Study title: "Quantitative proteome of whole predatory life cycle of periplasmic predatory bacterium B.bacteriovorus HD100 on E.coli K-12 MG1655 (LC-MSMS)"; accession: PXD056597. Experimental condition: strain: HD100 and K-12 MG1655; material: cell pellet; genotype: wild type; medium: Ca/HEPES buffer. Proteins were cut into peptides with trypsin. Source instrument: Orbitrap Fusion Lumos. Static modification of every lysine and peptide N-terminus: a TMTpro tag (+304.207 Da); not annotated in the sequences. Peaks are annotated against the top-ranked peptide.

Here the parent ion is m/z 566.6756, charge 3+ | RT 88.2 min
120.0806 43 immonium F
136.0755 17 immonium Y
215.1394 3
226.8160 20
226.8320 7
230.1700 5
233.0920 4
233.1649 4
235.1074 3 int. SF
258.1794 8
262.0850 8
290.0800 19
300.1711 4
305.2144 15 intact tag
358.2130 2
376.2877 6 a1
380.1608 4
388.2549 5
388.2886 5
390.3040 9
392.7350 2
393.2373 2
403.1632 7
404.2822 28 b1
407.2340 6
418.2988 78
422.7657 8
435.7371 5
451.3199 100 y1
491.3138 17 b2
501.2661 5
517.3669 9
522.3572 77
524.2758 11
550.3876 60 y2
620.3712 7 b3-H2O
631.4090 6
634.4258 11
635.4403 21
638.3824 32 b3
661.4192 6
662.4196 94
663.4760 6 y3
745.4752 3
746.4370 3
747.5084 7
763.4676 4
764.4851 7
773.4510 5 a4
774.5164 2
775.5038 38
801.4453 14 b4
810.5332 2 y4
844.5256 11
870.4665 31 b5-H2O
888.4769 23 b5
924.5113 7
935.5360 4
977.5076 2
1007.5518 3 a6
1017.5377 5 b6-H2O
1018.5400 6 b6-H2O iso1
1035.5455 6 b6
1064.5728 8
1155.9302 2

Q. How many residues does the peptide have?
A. The peptide has 9 residues.

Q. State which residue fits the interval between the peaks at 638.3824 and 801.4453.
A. The residue mass of tyrosine (Y) is 163.0633, which matches the gap of 163.0629.

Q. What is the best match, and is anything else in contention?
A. VSFYSFIVK
Assignment confidence: 99%
Other possibilities: none